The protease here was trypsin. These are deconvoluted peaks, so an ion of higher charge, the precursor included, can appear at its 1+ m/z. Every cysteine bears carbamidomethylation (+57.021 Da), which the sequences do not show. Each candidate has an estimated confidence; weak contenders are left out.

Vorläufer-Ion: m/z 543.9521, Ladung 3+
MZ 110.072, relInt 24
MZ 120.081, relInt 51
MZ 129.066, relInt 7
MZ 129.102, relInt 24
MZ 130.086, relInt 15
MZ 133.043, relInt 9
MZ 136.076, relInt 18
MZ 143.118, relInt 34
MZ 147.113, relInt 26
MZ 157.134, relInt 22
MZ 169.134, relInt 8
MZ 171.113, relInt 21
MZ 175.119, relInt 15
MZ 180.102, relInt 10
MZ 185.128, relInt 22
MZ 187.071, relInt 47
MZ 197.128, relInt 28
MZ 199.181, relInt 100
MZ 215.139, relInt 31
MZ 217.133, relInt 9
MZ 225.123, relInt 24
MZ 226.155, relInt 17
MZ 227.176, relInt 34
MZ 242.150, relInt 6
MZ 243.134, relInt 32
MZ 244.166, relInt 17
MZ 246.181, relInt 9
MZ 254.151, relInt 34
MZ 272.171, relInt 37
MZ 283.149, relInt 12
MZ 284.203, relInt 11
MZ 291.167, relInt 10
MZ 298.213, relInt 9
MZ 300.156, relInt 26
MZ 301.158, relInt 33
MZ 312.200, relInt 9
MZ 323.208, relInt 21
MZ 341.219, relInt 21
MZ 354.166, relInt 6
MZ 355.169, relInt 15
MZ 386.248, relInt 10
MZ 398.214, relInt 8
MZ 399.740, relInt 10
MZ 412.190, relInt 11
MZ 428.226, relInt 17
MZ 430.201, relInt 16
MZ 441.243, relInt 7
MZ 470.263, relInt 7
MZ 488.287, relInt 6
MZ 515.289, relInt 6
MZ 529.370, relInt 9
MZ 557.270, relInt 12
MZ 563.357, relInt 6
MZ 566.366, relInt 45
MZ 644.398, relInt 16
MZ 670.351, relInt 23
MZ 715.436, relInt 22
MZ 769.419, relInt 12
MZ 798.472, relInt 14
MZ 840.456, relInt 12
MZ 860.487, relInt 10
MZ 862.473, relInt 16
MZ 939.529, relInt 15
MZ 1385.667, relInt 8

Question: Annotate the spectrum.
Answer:
199.181 a2
120.081 Imm-F
227.176 b2
147.113 y1
110.072 Imm-H
129.102 y1-H2O
670.351 y6
428.226 y4
130.086 y1-NH3
840.456 y8
557.270 y5
769.419 y7
291.167 y3
133.043 Imm-C(cam)
1385.667 y12-H2O

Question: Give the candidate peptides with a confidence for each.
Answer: LLQCFQAVIEHGSK
Reliability: very strong
Close rivals: none

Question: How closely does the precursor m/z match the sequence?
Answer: The calculated m/z comes out at 543.9521, for an error of 0.0 ppm.

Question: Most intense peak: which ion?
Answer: m/z 199.181 is a2: the first 2 residues (LL), charge 1+, minus CO.